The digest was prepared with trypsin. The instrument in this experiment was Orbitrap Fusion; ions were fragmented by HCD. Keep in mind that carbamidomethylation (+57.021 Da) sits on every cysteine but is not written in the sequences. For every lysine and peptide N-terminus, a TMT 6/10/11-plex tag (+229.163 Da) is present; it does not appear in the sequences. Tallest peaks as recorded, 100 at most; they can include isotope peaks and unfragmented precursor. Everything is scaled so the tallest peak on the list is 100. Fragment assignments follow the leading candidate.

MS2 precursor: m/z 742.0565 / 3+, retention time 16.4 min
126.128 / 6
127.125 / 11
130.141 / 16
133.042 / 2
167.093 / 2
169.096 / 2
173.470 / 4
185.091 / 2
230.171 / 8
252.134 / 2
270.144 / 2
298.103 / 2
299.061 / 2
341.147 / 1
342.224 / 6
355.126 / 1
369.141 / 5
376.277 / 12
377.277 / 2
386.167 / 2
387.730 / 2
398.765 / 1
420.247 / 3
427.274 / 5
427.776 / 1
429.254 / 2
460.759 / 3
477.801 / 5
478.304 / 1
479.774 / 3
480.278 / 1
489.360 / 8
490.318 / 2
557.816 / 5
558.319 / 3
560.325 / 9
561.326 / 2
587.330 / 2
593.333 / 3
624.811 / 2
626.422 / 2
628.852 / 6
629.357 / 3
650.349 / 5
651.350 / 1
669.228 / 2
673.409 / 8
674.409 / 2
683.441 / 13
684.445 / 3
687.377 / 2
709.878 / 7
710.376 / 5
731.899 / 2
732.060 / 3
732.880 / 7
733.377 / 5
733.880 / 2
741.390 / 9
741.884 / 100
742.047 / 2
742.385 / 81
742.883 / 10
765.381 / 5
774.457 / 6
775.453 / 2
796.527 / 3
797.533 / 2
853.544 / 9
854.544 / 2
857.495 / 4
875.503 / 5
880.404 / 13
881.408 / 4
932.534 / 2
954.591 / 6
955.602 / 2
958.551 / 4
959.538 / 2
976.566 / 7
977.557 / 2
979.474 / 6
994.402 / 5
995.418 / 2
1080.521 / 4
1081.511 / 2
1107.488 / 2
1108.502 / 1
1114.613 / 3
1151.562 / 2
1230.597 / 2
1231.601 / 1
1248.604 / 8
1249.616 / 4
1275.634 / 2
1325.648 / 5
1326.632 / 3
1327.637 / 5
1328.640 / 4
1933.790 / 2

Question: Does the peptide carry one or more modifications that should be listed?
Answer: Negative.

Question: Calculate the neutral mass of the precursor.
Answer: 2223.148 Da, found by subtracting 1.00728 from the m/z and multiplying the difference by 3.

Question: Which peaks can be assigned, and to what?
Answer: 130.14 reporter; 880.40 y5; 376.28 y1; 127.13 reporter; 560.33 b4; 230.17 intact tag; 1248.60 y9; 673.41 b5; 774.46 b6; 126.13 reporter; 979.47 y6; 765.38 y4; 650.35 y3; 875.50 b7; 1249.62 y9 isotope; 958.55 b8-H2O; 1080.52 y7; 857.50 b7-H2O; 881.41 y5 isotope; 252.13 int. TPA-H2O; 490.32 y2; 624.81 y9^2; 1230.60 y9-H2O; 270.14 int. TPA; 674.41 b5 isotope; 133.04 immonium C(cam); 377.28 y1 isotope; 561.33 b4 isotope; 1151.56 y8; 651.35 y3 isotope; 1231.60 y9-H2O isotope

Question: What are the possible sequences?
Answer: ATGTITTTPATVDDCNK (confident)